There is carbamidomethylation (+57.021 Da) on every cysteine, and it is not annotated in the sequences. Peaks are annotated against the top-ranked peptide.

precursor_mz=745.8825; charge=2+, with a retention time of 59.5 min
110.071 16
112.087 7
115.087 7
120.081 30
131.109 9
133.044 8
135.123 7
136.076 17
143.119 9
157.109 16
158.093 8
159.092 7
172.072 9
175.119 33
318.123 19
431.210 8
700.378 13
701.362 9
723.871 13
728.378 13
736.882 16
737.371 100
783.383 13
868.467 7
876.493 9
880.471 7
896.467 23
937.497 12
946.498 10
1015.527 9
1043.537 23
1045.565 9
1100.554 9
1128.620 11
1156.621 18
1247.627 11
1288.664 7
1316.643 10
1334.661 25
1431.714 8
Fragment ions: imm R-NH3 (112.087); imm F (120.081); imm C(cam) (133.044); imm Y (136.076); y1-H2O (157.109); y1-NH3 (158.093); y1 (175.119); y2-NH3 (318.123); y3-NH3 (431.210); prec-H2O++ (736.882); prec-NH3++ (737.371); b7 (783.383); a8 (868.467); y7 (880.471); b8 (896.467); y8 (937.497); b9 (1043.537); y9 (1100.554); a10 (1128.620); b10 (1156.621); y10 (1247.627); a11 (1288.664); b11 (1316.643); y11 (1334.661)
Candidates, best first: {"RSFYGTALFLCR": "99%"}
Chemical formula: C68H103N19O17S
Intensity explained: 73%
Precursor neutral mass: 1489.750 Da

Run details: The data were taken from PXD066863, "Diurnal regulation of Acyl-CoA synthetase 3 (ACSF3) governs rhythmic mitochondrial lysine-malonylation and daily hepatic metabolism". Sampled organism(s): Mus musculus. Liver extracts in 8 M urea with inhibitors, mixed with heavy SILAC reference, reduced, alkylated, LysC/trypsin digested, HLB desalted; anti-malonyl-lysine immunoaffinity enrichment; nanoLC C18 90-min gradient on Orbitrap Exploris 480. Recorded for this sample: material: liver; genotype: Acsf3 knockdown (sh-Acsf3); time: 21 hour; extract: anti-malonyl-lysine antibody enrichment; spike-in: heavy SILAC liver reference mix. Digestion was done with trypsin. Instrument = Orbitrap Exploris 480; fragmentation = HCD.